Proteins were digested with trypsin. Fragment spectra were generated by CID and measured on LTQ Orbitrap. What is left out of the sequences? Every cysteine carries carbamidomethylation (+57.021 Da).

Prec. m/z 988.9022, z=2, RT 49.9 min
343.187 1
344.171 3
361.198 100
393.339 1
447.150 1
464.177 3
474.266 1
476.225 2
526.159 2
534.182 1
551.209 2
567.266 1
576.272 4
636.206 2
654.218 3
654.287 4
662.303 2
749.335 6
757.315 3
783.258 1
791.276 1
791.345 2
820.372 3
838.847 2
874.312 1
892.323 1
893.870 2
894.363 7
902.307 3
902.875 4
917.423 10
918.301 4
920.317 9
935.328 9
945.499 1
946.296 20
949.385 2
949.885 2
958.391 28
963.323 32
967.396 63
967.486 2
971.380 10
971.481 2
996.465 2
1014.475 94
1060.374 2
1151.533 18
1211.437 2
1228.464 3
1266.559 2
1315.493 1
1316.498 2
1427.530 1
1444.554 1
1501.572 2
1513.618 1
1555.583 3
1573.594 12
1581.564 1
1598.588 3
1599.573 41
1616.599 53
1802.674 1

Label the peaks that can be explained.
y2	361.198
y3	476.225
y4	662.303
y5	749.335
y6	820.372
y7	917.423
y8	1014.475
y9	1151.533
y9^2	576.272
y10	1266.559
y12	1513.618
y12^2	757.315
y13^2	838.847
y14^2	902.875
b3	464.177
b4	551.209
b7	963.323
b8	1060.374
b10	1228.464
b11	1315.493
b12	1501.572
b13	1616.599
b14	1802.674
y2-H2O	343.187
y2-NH3	344.171
y8-H2O	996.465
y9-H2O^2	567.266
y14-H2O^2	893.870
y14-NH3^2	894.363
b3-NH3	447.150
b4-NH3	534.182
b7-NH3	946.296
b10-NH3	1211.437
b13-H2O	1598.588
b13-NH3	1599.573
a7	935.328
int. YSCD	526.159
int. PPASWD	654.287
b11 M+1	1316.498

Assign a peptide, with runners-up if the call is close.
[Carbamyl]-EQYSCDHPPASWDWR, 85%

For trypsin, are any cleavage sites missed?
There are none.